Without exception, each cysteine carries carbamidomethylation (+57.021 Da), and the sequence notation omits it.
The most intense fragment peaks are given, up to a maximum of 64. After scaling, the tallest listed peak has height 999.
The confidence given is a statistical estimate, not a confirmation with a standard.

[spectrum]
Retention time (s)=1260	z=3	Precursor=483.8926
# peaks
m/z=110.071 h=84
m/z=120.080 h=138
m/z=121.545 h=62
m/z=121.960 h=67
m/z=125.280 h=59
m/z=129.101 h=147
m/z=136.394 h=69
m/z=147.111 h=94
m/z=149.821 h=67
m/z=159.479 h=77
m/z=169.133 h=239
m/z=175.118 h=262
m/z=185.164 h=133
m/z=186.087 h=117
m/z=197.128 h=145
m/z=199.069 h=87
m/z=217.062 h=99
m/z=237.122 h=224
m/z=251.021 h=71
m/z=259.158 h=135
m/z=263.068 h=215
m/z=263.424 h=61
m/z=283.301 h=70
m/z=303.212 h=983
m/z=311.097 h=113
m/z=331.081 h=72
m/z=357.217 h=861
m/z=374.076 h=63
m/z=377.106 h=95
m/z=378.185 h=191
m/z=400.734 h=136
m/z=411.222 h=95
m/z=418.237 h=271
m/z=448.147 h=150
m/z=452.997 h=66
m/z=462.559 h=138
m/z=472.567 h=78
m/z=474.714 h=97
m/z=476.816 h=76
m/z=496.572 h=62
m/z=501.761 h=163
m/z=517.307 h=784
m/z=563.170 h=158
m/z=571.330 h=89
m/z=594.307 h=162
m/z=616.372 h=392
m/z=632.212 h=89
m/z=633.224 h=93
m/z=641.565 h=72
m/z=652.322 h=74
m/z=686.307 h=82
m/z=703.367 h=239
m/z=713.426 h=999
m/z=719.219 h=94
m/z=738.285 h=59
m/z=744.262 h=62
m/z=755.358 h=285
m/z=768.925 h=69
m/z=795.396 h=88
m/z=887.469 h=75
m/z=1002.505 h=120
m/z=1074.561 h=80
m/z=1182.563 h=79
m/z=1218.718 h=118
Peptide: M(ox)DNADSSPVVDKR 99%
Modified residues: oxidation on M1
Explained intensity: 63%
Cleavages seen: 11 of 12
Protein: Kinectin (KTN1, Q86UP2)
Residues: 237-249
Organism: Homo sapiens
Residues the ladder does not order: M1-D2
Peak labels: 175.118 -> y1, 303.212 -> y2, 418.237 -> y3, 517.307 -> y4, 259.158 -> y4^2, 616.372 -> y5, 713.426 -> y6, 357.217 -> y6^2, 400.734 -> y7^2, 1002.505 -> y9, 501.761 -> y9^2, 594.307 -> y11^2, 263.068 -> b2, 377.106 -> b3, 448.147 -> b4, 563.170 -> b5, 199.069 -> b2-64, 719.219 -> b7-18, 462.559 -> p-64^3, 169.133 -> internal-PV-28, 186.087 -> internal-NA, 197.128 -> internal-PV, 411.222 -> internal-PVVD

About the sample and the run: Biological source: Homo sapiens. The spectra were recorded with HCD fragmentation.